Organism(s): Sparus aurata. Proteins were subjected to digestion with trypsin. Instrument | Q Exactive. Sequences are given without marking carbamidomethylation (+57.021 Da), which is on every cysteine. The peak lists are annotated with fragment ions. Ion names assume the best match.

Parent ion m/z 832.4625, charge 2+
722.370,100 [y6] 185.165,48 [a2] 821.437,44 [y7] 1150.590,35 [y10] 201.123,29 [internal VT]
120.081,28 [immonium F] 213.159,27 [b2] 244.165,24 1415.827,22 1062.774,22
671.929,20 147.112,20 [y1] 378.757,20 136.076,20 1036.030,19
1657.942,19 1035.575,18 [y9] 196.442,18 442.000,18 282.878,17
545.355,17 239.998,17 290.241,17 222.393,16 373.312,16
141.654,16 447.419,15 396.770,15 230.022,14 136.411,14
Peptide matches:
1. LVTSLDTIVPFETTK | 90%
Mods: none | Explained intensity: 48% | Precursor neutral mass: 1662.910 Da